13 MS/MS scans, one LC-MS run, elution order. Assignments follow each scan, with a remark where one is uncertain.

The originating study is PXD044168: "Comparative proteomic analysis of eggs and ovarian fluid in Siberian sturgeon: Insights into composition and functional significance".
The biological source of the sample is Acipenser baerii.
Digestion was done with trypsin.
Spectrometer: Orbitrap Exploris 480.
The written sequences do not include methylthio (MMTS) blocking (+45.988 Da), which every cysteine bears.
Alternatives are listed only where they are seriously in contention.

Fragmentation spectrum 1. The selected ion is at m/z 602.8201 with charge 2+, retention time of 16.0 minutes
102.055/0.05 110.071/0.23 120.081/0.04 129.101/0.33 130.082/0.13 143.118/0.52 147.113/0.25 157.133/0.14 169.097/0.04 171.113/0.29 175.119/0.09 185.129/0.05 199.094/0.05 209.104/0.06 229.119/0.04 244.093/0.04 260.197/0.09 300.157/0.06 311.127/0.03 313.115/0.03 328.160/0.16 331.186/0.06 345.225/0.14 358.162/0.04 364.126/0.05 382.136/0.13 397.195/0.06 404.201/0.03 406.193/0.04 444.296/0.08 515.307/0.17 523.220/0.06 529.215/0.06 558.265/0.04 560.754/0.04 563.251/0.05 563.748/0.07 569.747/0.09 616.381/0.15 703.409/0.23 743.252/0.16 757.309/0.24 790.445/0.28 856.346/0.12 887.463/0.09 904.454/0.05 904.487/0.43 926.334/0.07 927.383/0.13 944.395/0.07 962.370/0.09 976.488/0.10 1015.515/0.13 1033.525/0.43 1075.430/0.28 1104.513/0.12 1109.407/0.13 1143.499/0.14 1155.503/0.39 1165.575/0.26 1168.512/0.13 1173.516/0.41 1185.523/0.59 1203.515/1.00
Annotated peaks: [(175.119, "y1 +R"), (345.225, "y3 +GI"), (444.296, "y4 +V"), (616.381, "y6 +TA"), (703.409, "y7 +S"), (790.445, "y8 +S"), (904.487, "y9 +N"), (1033.525, "y10 +E"), (171.113, "b2 +AV"), (300.157, "b3 +E"), (887.463, "y9-NH3"), (1015.515, "y10-H2O"), (143.118, "a2"), (102.055, "imm E")]
Rank 1: AVENSSTAVGIR selected as M+1
ID confidence: firm
Calculated monoisotopic mass: 1202.6255 Da | Matched intensity: 29% | Bonds covered: 8 of 11 | Protein: Proteasome subunit alpha type (Psma3, A0AAD8CG44) | Protein positions: 30-41 | Neutral mass: 1203.626 Da (M+1 peak)

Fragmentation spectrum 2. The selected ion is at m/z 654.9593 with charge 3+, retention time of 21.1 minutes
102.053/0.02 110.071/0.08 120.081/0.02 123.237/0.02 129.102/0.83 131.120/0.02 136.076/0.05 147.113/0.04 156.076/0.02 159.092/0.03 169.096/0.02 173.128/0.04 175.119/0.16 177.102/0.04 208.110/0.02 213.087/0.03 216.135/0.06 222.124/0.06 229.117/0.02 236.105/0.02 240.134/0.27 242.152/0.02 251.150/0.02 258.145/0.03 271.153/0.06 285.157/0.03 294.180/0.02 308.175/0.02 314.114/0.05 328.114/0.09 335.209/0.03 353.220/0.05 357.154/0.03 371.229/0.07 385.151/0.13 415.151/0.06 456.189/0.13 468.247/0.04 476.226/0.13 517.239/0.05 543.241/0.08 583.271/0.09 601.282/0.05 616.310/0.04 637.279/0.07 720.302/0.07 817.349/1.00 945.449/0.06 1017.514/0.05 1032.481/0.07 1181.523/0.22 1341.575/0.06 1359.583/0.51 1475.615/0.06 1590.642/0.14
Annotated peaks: [(175.119, "y1 +R"), (476.226, "y3 +WD"), (720.302, "y5 +ED"), (817.349, "y6 +P"), (945.449, "y7 +K"), (1032.481, "y8 +S"), (1359.583, "y11 +PDD"), (258.145, "b2 +EK"), (371.229, "b3 +I"), (601.282, "b5 +DD"), (1341.575, "y11-H2O"), (240.134, "b2-H2O"), (353.220, "b3-H2O"), (468.247, "b4-H2O"), (583.271, "b5-H2O"), (456.189, "b8-NH3++"), (102.053, "a1"), (213.087, "int. DP"), (216.135, "int. SK"), (229.117, "int. ID"), (328.114, "int. DDP"), (543.241, "int. PDDSK"), (159.092, "imm W")]
Rank 1: EKIDDPDDSKPEDWDR selected as M+3
ID confidence: firm
Calculated monoisotopic mass: 1958.8494 Da | Matched intensity: 57% | Bonds covered: 9 of 15 | Neutral mass: 1961.856 Da (M+3 peak)

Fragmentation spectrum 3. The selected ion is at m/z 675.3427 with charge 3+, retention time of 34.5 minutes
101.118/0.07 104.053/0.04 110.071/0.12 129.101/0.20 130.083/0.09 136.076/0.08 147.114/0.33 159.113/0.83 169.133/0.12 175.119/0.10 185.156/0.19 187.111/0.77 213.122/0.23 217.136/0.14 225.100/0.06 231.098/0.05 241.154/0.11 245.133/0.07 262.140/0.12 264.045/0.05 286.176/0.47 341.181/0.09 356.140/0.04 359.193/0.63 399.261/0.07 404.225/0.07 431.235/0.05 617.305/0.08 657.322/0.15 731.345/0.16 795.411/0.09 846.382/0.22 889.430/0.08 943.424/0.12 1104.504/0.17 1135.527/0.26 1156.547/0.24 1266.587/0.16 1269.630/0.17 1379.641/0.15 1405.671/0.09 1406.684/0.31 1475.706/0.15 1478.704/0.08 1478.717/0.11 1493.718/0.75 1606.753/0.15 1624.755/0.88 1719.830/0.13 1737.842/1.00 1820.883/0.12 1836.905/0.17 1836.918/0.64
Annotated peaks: [(147.114, "y1 +K"), (262.140, "y2 +D"), (359.193, "y3 +P"), (731.345, "y7"), (846.382, "y8 +D"), (943.424, "y9 +P"), (1156.547, "y11 +GR"), (1269.630, "y12 +L"), (1406.684, "y13 +H"), (1493.718, "y14 +S"), (1624.755, "y15 +M"), (1737.842, "y16 +L"), (1836.905, "y17 +V"), (187.111, "b2 +SV"), (286.176, "b3 +V"), (399.261, "b4 +L"), (129.101, "y1-H2O"), (341.181, "y3-H2O"), (1475.706, "y14-H2O"), (1606.753, "y15-H2O"), (1719.830, "y16-H2O"), (159.113, "a2"), (217.136, "int. LM-CO"), (225.100, "int. SH"), (245.133, "int. LM"), (356.140, "int. MSH"), (431.235, "int. VLMS"), (104.053, "imm M"), (110.071, "imm H")]
Rank 1: SVVLMSHLGRPDGSPMPDK selected as M+1
ID confidence: firm
Calculated monoisotopic mass: 2022.0027 Da | Matched intensity: 72% | Bonds covered: 13 of 18 | Neutral mass: 2023.006 Da (M+1 peak)

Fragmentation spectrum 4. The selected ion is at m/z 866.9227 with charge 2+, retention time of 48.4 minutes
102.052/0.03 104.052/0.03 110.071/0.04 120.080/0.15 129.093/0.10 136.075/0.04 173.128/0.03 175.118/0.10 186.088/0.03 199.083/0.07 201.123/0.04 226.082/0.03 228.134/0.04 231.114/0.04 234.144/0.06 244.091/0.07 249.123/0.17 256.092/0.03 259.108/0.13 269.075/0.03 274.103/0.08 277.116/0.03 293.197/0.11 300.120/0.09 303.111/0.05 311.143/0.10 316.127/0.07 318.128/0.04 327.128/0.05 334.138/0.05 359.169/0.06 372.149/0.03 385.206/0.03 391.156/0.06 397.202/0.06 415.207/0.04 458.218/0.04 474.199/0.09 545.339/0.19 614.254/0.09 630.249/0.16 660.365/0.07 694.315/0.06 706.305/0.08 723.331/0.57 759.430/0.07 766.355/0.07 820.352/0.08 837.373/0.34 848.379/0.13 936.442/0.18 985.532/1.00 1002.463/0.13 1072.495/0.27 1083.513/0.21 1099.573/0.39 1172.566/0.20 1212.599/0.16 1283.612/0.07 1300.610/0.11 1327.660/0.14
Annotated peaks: [(175.118, "y1 +R"), (545.339, "y5"), (660.365, "y6 +D"), (759.430, "y7 +V"), (985.532, "y9 +PE"), (1099.573, "y10 +N"), (274.103, "b3 +ESG"), (256.092, "b3-H2O"), (614.254, "b6-H2O"), (303.111, "int. GMN"), (104.052, "imm M")]
Rank 1: ESGMNLNPEVDGTLVR selected as M+2
ID confidence: fair
Not ruled out: ESGMN[Deamidated]LNPEVDGTLVR selected as M+1 (speculative)
Protein: Ribosome-recycling factor, mitochondrial (Mrrf, A0AAD8FR75) | Protein positions: 164-179 | Neutral mass: 1731.831 Da (M+2 peak)

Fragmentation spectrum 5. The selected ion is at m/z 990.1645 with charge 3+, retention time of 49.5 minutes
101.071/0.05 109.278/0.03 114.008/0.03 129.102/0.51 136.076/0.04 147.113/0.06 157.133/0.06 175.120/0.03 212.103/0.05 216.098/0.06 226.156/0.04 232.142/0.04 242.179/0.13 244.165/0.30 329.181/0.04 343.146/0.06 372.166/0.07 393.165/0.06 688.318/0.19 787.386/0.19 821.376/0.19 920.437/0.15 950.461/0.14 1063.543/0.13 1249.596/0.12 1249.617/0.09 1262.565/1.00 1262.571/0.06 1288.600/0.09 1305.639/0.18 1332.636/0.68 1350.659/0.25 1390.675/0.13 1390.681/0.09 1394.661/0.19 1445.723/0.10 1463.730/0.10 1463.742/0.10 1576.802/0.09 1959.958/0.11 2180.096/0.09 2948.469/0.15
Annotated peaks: [(147.113, "y1 +K"), (244.165, "y2 +P"), (393.165, "y3 +C"), (821.376, "y8"), (920.437, "y9 +V"), (1262.571, "y12 +PNM"), (1390.675, "y13 +K"), (2180.096, "y20"), (688.318, "b6"), (787.386, "b7 +V"), (950.461, "b8 +Y"), (1063.543, "b9 +L"), (1249.596, "b11 +EG"), (1350.659, "b12 +T"), (1463.730, "b13 +L"), (1576.802, "b14 +L"), (129.102, "y1-H2O"), (226.156, "y2-H2O"), (1332.636, "b12-H2O"), (1445.723, "b13-H2O"), (157.133, "a2"), (212.103, "int. PN"), (329.181, "int. VTAG"), (343.146, "int. PNM"), (101.071, "imm Q"), (136.076, "imm Y")]
Rank 1: ALNDHHVYLEGTLLKPNMVTAGQACPK selected as M+2
ID confidence: firm
Calculated monoisotopic mass: 2965.4612 Da | Matched intensity: 62% | Bonds covered: 14 of 26 | Neutral mass: 2967.472 Da (M+2 peak)

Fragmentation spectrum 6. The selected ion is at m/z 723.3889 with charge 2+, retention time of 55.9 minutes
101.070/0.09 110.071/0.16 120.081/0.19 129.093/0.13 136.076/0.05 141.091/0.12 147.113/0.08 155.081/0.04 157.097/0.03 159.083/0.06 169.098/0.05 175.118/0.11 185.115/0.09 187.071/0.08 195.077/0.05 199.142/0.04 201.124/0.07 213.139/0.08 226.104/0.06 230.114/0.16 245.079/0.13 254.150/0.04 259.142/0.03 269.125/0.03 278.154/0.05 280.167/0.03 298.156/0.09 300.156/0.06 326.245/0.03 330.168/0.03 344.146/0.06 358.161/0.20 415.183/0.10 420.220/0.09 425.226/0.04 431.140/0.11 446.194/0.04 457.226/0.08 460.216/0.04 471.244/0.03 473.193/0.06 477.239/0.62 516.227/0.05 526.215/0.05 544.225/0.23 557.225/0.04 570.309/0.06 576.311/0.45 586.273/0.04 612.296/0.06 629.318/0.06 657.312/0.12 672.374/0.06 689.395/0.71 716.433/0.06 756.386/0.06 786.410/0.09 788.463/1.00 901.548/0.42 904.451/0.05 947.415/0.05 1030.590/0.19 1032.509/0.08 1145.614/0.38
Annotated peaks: [(175.118, "y1 +R"), (420.220, "y4 +GST"), (477.239, "y5 +G"), (576.311, "y6 +V"), (689.395, "y7 +L"), (788.463, "y8 +V"), (901.548, "y9 +I"), (1030.590, "y10 +E"), (1145.614, "y11 +D"), (187.071, "b2 +AD"), (300.156, "b3 +I"), (415.183, "b4 +D"), (544.225, "b5 +E"), (657.312, "b6 +I"), (756.386, "b7 +V"), (259.142, "y2-NH3"), (460.216, "y5-NH3"), (672.374, "y7-NH3"), (526.215, "b5-H2O"), (516.227, "a5"), (629.318, "a6"), (157.097, "int. VG"), (245.079, "int. DE"), (326.245, "int. IVL"), (344.146, "int. DID"), (358.161, "int. IDE"), (457.226, "int. DEIV"), (471.244, "int. IDEI")]
Rank 1: ADIDEIVLVGGSTR selected as M+1
ID confidence: firm
Calculated monoisotopic mass: 1443.7569 Da | Matched intensity: 68% | Bonds covered: 10 of 13 | Protein: Endoplasmic reticulum chaperone BIP (hspa5, A0A3G2LMS4) | Protein positions: 351-364 | Neutral mass: 1444.763 Da (M+1 peak)

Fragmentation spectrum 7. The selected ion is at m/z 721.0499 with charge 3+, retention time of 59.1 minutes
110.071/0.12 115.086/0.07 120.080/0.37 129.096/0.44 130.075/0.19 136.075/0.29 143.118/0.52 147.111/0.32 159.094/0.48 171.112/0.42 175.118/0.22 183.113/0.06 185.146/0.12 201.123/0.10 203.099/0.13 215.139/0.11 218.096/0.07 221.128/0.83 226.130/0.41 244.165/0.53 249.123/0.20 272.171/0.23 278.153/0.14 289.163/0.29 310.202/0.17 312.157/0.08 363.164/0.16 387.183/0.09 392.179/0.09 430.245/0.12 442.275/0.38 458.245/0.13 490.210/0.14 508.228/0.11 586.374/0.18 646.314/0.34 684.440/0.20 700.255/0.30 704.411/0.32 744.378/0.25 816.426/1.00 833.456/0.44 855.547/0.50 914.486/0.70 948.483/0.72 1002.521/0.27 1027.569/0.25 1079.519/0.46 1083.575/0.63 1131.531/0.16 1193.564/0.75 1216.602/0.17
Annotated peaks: [(175.118, "y1 +R"), (289.163, "y2 +N"), (646.314, "y5 +ELD"), (816.426, "y7 +GI"), (458.245, "y8++ +V"), (1002.521, "y9 +S"), (744.378, "b6"), (914.486, "b8 +LG"), (1027.569, "b9 +L"), (120.080, "imm F")]
Rank 1: RPFTQNLGLESVGIELDNR selected as M+3
ID confidence: firm
Calculated monoisotopic mass: 2157.1178 Da | Matched intensity: 24% | Bonds covered: 9 of 18 | Neutral mass: 2160.128 Da (M+3 peak)

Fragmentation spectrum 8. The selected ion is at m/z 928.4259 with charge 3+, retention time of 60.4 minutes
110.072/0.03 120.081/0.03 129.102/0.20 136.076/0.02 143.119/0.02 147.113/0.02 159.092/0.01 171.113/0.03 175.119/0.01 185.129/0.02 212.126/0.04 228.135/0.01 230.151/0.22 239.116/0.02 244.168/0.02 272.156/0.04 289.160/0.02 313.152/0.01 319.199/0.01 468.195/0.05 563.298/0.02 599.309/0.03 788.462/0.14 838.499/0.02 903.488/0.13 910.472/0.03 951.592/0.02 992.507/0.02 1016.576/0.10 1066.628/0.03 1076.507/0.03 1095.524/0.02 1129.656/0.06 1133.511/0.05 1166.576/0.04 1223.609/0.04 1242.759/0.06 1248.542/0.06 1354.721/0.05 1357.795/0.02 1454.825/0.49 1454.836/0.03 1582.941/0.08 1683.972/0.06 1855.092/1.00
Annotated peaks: [(147.113, "y1 +K"), (319.199, "y3 +TA"), (468.195, "y4 +C"), (1076.507, "y9"), (1133.511, "y10 +G"), (1248.542, "y11 +N[Deamidated]"), (239.116, "b2 +HT"), (563.298, "b6"), (1095.524, "b11"), (1166.576, "b12 +A"), (1223.609, "b13 +G"), (129.102, "y1-H2O"), (110.072, "imm H"), (120.081, "imm F")]
Rank 1: HTGPGILSM[Oxidation]ANAGPNTN[Deamidated]GSQFFVCTAK
ID confidence: good
Calculated monoisotopic mass: 2782.2513 Da | Matched intensity: 18% | Bonds covered: 11 of 26 | Protein: Peptidyl-prolyl cis-trans isomerase (CYPA, A0AAD8FV36) | Protein positions: 92-118 | Neutral mass: 2782.256 Da

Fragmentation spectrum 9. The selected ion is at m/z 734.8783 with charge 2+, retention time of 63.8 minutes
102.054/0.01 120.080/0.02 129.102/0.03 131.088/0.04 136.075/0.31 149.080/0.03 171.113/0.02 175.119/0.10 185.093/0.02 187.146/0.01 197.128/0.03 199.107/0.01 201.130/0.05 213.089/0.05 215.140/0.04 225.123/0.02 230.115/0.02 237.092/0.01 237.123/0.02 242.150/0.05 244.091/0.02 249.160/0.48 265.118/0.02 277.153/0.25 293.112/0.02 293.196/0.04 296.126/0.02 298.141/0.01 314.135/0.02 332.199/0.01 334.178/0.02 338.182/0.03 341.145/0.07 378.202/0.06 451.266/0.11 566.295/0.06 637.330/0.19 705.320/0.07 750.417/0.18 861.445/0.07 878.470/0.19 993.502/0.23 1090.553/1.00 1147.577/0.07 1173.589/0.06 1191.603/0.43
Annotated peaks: [(175.119, "y1 +R"), (338.182, "y2 +Y"), (451.266, "y3 +L"), (566.295, "y4 +D"), (637.330, "y5 +A"), (750.417, "y6 +L"), (878.470, "y7 +Q"), (993.502, "y8 +D"), (1090.553, "y9 +P"), (1191.603, "y10 +T"), (277.153, "b2 +YI"), (378.202, "b3 +T"), (861.445, "y7-NH3"), (1173.589, "y10-H2O"), (249.160, "a2"), (171.113, "int. TP-CO"), (187.146, "int. IT-CO"), (197.128, "int. IT-H2O"), (199.107, "int. TP"), (215.140, "int. IT"), (242.150, "int. QL"), (244.091, "int. DQ"), (296.126, "int. TPD-H2O"), (314.135, "int. TPD"), (341.145, "int. PDQ"), (136.075, "imm Y")]
Rank 1: YITPDQLADLYR selected as M+1
ID confidence: firm
Calculated monoisotopic mass: 1466.7405 Da | Matched intensity: 88% | Bonds covered: 10 of 11 | Neutral mass: 1467.742 Da (M+1 peak)

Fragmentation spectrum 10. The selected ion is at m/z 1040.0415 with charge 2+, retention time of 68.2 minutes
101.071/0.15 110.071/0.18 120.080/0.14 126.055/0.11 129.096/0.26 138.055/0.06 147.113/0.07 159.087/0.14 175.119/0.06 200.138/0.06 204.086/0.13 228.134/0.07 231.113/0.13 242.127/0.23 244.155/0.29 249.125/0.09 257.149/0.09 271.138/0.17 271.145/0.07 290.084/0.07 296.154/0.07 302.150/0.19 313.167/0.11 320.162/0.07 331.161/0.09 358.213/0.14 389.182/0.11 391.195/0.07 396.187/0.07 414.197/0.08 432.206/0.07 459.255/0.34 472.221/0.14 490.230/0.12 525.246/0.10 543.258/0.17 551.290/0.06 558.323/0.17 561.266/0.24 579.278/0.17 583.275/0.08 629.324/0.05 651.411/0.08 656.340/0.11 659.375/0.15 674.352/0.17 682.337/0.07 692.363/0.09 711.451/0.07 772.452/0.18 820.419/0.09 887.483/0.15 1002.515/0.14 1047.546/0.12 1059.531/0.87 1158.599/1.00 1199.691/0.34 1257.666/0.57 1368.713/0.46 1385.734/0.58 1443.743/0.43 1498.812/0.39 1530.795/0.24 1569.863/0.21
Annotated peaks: [(147.113, "y1 +K"), (358.213, "y3 +NP"), (459.255, "y4 +T"), (558.323, "y5 +V"), (659.375, "y6 +T"), (772.452, "y7 +L"), (887.483, "y8 +D"), (1002.515, "y9 +D"), (1059.531, "y10 +G"), (1158.599, "y11 +V"), (1257.666, "y12 +V"), (1385.734, "y13 +Q"), (1498.812, "y14 +I"), (1569.863, "y15 +A"), (249.125, "b2 +FT"), (320.162, "b3 +A"), (579.278, "b6 +STA"), (692.363, "b7 +I"), (820.419, "b8 +Q"), (1368.713, "y13-NH3"), (231.113, "b2-H2O"), (302.150, "b3-H2O"), (389.182, "b4-H2O"), (490.230, "b5-H2O"), (561.266, "b6-H2O"), (674.352, "b7-H2O"), (200.138, "int. QV-CO"), (228.134, "int. QV"), (331.161, "int. ASTA"), (101.071, "imm Q"), (120.080, "imm F")]
Rank 1: FTASTAIQVVGDDLTVTNPK selected as M+2
ID confidence: firm
Calculated monoisotopic mass: 2076.0739 Da | Matched intensity: 63% | Bonds covered: 16 of 19 | Neutral mass: 2078.068 Da (M+2 peak)

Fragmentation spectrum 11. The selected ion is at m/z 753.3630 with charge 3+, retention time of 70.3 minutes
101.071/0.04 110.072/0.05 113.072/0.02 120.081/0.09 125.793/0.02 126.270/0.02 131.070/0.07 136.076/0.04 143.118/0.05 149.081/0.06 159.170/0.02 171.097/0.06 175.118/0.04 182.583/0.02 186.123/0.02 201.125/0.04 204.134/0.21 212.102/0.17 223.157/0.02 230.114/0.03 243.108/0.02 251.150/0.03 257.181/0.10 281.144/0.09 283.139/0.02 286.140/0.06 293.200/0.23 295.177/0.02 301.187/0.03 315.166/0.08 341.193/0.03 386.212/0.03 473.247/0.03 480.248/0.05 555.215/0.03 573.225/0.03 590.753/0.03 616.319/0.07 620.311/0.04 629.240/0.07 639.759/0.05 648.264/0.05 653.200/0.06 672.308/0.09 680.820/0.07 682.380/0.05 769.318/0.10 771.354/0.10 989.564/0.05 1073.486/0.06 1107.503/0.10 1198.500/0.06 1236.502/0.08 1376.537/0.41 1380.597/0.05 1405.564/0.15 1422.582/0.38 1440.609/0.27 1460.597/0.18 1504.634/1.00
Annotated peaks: [(204.134, "y2 +GK"), (341.193, "y3 +H"), (171.097, "y3++"), (616.319, "y5 +FQ"), (1107.503, "y10"), (230.114, "b3 +GTA"), (186.123, "y2-H2O"), (212.102, "b3-H2O"), (101.071, "imm Q"), (110.072, "imm H"), (120.081, "imm F"), (136.076, "imm Y")]
Rank 1: GTAVGIDLGTTYSCVGVFQHGK selected as M+2
ID confidence: tentative
Neutral mass: 2257.067 Da (M+2 peak)

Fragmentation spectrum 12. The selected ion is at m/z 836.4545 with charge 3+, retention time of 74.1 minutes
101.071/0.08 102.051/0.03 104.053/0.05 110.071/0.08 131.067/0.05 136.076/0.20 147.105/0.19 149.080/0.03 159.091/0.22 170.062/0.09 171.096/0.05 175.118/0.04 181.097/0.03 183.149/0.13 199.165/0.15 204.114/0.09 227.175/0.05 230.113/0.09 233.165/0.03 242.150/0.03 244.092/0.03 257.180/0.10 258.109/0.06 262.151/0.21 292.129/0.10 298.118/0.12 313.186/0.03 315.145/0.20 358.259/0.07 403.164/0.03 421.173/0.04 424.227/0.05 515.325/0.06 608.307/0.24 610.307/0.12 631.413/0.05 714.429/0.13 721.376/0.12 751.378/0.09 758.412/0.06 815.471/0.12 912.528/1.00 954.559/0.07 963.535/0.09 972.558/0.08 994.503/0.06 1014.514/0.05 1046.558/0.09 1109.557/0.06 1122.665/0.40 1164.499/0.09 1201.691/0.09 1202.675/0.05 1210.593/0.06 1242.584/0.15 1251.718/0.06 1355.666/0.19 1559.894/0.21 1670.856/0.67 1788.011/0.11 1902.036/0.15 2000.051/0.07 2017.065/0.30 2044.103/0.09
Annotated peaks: [(175.118, "y1 +R"), (515.325, "y4 +LVQ"), (714.429, "y6 +AQ"), (815.471, "y7 +T"), (912.528, "y8 +P"), (1122.665, "y10 +PI"), (1251.718, "y11 +E"), (1902.036, "y16"), (313.186, "b3 +LAQ"), (751.378, "b6 +QYF"), (963.535, "b8 +LV"), (424.227, "b4-NH3"), (1109.557, "b9-NH3"), (403.164, "int. YQE-H2O"), (421.173, "int. YQE"), (101.071, "imm Q"), (136.076, "imm Y")]
Rank 1: LAQQYFLVYQEPIPTAQLVQR selected as M+2
ID confidence: good
Calculated monoisotopic mass: 2504.3427 Da | Matched intensity: 33% | Bonds covered: 11 of 20 | Neutral mass: 2506.342 Da (M+2 peak)

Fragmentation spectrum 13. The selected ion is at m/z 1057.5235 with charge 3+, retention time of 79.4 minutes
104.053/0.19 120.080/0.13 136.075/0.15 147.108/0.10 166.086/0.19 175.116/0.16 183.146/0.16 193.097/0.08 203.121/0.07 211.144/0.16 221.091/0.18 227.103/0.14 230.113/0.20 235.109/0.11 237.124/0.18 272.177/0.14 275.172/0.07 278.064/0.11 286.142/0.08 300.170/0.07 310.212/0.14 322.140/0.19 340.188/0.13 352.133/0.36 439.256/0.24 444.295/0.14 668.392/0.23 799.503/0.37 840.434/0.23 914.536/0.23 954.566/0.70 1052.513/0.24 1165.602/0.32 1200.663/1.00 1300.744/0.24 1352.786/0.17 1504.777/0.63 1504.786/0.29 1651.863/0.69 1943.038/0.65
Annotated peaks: [(175.116, "y1 +R"), (668.392, "y5"), (840.434, "y7 +GD"), (1052.513, "y9 +PD"), (1165.602, "y10 +L"), (1504.777, "y13 +PEI"), (1943.038, "y17"), (235.109, "b2 +YA"), (322.140, "b3 +S"), (310.212, "int. IVP"), (340.188, "int. PEI"), (439.256, "int. PIVE"), (104.053, "imm M"), (136.075, "imm Y")]
Rank 1: YASICQMNGIVPIVEPEILPDGDHDLKR selected as M+2
ID confidence: fair
Not ruled out: YASICQMN[Deamidated]GIVPIVEPEILPDGDHDLKR selected as M+1 (speculative)
Protein: Fructose-bisphosphate aldolase (Q76BD9) | Protein positions: 141-168 | Neutral mass: 3169.549 Da (M+2 peak)